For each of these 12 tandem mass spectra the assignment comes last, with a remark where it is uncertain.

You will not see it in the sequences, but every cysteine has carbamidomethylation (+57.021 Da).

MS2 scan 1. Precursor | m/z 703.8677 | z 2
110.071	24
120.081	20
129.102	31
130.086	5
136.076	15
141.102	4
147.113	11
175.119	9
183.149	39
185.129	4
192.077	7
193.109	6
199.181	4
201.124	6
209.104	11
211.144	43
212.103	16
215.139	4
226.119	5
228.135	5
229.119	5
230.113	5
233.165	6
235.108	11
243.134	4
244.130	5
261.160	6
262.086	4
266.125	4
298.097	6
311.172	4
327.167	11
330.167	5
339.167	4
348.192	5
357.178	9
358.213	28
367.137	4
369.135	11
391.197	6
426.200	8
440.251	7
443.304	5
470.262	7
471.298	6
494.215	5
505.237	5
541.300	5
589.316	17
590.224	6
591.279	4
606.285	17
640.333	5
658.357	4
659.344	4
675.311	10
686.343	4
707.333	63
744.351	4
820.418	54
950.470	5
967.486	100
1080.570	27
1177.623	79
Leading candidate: (ac)-SVPLFITTNSER via the M+1 peak (90%)
Chemical formula: C62H100N16O21; Backbone bonds with an ion: 9 of 11
Peak labels:
ion	m/z
y(8)	967.486
y(10)	1177.623
y(6)	707.333
y(7)	820.418
int. PL	211.144
int. PL-CO	183.149
int. PLF	358.213
y(9)	1080.570
immonium F	120.081
y(10) 2+	589.316
y(5)	606.285
y(1)	175.119
int. LF-CO	233.165
y(3)	391.197
a(2)	201.124
int. PLFI	471.298
int. LF	261.160
y(4)	505.237
b(2)	229.119
int. IT	215.139

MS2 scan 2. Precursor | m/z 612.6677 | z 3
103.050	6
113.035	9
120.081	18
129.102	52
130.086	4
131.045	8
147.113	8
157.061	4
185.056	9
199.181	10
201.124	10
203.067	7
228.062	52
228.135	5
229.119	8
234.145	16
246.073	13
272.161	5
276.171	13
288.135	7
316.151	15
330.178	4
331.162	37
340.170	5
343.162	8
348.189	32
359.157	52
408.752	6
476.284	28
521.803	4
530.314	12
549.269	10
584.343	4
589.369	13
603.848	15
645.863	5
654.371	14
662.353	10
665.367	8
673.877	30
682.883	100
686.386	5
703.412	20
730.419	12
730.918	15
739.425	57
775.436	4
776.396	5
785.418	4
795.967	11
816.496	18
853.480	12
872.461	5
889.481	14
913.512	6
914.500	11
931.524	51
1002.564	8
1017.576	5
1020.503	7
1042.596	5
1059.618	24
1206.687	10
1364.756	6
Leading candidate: (ac)-SDLIGTFKDLNIKNSK via the M+1 peak (99%)
Chemical formula: C81H135N21O27; Backbone bonds with an ion: 15 of 15
Peak labels:
ion	m/z
y(12) 2+	682.883
y(13) 2+	739.425
y(1)-H2O	129.102
y(8)	931.524
y(3)-NH3	331.162
y(3)	348.189
y(12)-H2O 2+	673.877
y(4)	476.284
y(9)	1059.618
y(6)	703.412
immonium F	120.081
y(7)	816.496
y(2)	234.145
y(10) 2+	603.848
y(13)-NH3 2+	730.918
y(11) 2+	654.371
int. FK	276.171
y(5)	589.369
y(13)-H2O 2+	730.419
y(9) 2+	530.314
y(15) 2+	853.480
y(8)-NH3	914.500
y(14) 2+	795.967
y(10)	1206.687
int. DL-CO	201.124
int. DL	229.119
int. DLN	343.162
y(1)	147.113
y(7) 2+	408.752
y(8)-H2O	913.512
y(12)	1364.756
int. LN	228.135
y(6)-NH3	686.386
y(9)-NH3	1042.596
y(11)-NH3 2+	645.863
int. IGT	272.161
y(1)-NH3	130.086
y(9)-NH3 2+	521.803
y(3)-H2O	330.178

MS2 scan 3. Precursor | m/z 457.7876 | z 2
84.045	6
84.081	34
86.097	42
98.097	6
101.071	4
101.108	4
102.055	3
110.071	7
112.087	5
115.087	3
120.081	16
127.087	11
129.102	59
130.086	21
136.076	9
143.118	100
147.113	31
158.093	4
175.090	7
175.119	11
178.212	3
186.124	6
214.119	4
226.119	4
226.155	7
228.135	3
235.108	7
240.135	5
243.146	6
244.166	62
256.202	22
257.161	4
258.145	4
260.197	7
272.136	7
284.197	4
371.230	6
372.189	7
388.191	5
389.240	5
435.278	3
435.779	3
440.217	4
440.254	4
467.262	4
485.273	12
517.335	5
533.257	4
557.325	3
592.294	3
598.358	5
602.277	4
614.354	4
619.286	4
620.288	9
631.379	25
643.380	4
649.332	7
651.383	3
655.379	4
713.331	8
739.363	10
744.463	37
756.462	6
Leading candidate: (ac)-KIKNEIK (99%)
Chemical formula: C41H75N11O12; Mass error: +1.1 ppm; Backbone bonds with an ion: 5 of 6
Peak labels:
ion	m/z
a(1)	143.118
y(1)-H2O	129.102
immonium L/I	86.097
y(6)	744.463
immonium K-NH3	84.081
y(1)	147.113
y(5)	631.379
a(2)	256.202
y(1)-NH3	130.086
y(4)-H2O	485.273
y(2)	260.197
int. KNE	372.189
immonium E-H2O	84.045
y(3)-H2O	371.230
int. KN	243.146
y(3)	389.240
b(5)	655.379
y(5)-NH3	614.354
b(2)	284.197
immonium K	101.108
immonium E	102.055

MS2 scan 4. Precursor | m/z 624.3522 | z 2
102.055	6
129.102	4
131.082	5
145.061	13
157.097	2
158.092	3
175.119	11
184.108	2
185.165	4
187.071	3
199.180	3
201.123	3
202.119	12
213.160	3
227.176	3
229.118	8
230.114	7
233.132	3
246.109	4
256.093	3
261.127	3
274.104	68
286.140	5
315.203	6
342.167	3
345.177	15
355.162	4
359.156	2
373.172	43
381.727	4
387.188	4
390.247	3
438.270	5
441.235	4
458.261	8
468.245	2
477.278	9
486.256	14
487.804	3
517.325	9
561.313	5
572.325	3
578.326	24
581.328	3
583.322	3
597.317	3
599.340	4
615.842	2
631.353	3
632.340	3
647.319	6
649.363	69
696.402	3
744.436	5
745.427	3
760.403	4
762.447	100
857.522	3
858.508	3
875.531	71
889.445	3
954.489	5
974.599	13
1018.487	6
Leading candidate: no peptide assigned

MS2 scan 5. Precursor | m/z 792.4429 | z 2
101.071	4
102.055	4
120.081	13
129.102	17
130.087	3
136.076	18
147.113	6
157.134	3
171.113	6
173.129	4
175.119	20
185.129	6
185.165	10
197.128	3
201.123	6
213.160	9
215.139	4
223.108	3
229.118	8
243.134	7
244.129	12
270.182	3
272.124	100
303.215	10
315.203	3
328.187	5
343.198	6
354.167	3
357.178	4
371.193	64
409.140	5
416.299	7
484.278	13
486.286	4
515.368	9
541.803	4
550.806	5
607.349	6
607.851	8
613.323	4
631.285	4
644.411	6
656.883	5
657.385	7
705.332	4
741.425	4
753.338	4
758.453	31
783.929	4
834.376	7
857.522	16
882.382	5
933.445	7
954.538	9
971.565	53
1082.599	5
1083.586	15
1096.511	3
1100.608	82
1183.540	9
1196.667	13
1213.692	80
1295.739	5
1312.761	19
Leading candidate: (ac)-DIVLENVNEVLKR via the M+1 peak (99%)
Chemical formula: C69H119N19O23; Backbone bonds with an ion: 11 of 12
Peak labels:
ion	m/z
y(9)	1100.608
y(10)	1213.692
y(8)	971.565
y(6)	758.453
y(1)	175.119
y(11)	1312.761
y(7)	857.522
y(9)-NH3	1083.586
y(10)-NH3	1196.667
y(2)	303.215
int. IV-CO	185.165
int. IV	213.160
y(4)	515.368
y(8)-NH3	954.538
y(10) 2+ iso1	607.851
int. EV	229.118
y(3)	416.299
a(2)	243.134
y(11) 2+ iso1	657.385
int. EV-CO	201.123
y(5)	644.411
y(10) 2+	607.349
y(11) 2+	656.883
y(9) 2+	550.806
y(11)-NH3	1295.739
y(9)-H2O	1082.599
y(6)-NH3	741.425
int. LEN	357.178
y(9)-H2O 2+	541.803
y(8) 2+	486.286
immonium E	102.055

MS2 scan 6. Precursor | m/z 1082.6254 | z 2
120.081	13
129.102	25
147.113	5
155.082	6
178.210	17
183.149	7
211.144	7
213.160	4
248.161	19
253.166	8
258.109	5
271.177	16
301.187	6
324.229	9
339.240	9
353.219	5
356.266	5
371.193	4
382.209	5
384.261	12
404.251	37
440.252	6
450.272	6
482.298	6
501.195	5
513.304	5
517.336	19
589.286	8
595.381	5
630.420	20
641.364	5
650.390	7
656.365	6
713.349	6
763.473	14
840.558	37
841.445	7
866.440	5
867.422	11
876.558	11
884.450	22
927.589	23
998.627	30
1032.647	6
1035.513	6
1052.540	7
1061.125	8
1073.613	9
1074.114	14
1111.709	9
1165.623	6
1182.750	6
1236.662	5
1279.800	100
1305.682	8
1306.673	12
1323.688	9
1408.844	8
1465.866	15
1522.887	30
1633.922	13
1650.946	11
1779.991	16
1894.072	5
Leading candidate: unidentified

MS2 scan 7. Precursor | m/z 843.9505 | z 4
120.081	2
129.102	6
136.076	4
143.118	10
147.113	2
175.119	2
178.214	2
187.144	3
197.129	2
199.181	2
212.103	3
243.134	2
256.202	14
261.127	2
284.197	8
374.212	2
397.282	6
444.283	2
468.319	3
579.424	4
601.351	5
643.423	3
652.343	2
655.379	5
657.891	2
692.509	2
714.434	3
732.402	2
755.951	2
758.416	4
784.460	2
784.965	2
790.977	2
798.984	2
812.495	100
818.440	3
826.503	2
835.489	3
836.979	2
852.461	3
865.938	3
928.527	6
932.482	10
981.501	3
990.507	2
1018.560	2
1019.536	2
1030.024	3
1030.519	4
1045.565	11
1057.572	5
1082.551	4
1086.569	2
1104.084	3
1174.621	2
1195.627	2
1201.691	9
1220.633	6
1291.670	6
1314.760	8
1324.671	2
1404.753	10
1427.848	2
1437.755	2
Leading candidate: unknown

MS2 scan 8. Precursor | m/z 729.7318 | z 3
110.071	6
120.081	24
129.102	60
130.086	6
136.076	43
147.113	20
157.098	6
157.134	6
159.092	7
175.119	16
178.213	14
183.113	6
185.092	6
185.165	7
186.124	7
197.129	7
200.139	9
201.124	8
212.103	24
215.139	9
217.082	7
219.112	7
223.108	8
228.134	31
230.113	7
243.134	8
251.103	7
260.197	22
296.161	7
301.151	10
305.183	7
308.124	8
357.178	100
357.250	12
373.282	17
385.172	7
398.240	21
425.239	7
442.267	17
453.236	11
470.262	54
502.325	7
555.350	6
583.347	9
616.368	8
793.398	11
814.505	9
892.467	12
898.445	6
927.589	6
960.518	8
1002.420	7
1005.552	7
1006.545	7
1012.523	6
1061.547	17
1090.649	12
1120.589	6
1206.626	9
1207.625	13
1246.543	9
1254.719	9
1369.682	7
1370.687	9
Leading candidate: unknown

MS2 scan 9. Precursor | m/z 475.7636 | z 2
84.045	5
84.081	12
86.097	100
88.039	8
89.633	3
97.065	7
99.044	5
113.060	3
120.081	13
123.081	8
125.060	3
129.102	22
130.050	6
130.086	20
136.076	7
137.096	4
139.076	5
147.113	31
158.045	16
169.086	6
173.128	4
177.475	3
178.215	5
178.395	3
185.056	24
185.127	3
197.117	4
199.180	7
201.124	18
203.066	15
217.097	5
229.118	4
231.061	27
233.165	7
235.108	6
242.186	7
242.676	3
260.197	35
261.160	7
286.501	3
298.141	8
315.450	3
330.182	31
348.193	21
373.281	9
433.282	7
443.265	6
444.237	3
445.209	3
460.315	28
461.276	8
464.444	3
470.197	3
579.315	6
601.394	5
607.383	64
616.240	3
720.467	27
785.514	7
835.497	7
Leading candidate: N(deam)DIFSLIK (99%)
Chemical formula: C44H71N9O14; Mass error: +0.6 ppm; Backbone bonds with an ion: 7 of 7
Peak labels:
ion	m/z
immonium L/I	86.097
y(5)	607.383
y(2)	260.197
y(1)	147.113
int. IFS-H2O	330.182
y(4)	460.315
b(2)	231.061
y(6)	720.467
y(1)-H2O	129.102
int. IFS	348.193
y(1)-NH3	130.086
int. SL	201.124
a(2)	203.066
immonium F	120.081
immonium K-NH3	84.081
y(3)	373.281
a(1)	88.039
int. IFSL	461.276
y(2)-H2O	242.186
int. IF	261.160
int. IF-CO	233.165
y(7)	835.497
int. FS	235.108
int. FS-H2O	217.097
int. DI	229.118
int. SL-CO	173.128

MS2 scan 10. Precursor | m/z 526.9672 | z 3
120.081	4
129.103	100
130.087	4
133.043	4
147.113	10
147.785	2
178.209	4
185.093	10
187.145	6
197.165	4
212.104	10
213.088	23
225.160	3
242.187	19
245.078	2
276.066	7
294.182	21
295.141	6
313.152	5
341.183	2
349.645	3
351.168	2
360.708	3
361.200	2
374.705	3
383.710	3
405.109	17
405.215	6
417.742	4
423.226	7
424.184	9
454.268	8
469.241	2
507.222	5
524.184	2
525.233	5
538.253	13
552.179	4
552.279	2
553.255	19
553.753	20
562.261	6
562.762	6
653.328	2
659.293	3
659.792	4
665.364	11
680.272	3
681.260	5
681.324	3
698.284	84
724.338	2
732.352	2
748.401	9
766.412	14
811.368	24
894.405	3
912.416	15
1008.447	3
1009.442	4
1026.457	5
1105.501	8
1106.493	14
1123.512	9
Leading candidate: no peptide assigned

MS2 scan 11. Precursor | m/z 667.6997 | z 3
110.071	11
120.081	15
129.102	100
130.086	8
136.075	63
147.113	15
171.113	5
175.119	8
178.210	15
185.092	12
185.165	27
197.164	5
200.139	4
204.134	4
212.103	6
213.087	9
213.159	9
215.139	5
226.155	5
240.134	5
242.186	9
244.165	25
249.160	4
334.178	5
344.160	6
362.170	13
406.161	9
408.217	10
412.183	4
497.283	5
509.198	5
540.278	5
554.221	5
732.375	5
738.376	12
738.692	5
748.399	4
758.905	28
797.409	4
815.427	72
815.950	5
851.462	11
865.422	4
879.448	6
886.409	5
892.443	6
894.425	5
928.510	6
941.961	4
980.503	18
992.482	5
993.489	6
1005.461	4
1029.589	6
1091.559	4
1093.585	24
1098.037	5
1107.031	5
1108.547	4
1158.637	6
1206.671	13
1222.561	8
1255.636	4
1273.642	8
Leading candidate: not identified

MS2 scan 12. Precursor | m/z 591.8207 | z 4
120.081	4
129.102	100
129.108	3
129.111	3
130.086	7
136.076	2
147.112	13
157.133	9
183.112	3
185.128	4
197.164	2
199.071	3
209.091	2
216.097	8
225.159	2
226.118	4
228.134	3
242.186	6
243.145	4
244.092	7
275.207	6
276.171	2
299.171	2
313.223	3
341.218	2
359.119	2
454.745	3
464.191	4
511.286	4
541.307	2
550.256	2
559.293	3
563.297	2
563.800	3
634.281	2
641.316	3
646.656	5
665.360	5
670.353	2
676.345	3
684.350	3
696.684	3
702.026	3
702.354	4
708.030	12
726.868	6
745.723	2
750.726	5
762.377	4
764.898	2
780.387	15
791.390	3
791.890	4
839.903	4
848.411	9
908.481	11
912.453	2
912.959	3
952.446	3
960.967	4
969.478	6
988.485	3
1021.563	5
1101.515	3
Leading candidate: none found

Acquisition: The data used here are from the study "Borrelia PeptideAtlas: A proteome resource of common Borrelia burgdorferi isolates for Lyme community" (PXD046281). Material from Borreliella burgdorferi was analysed.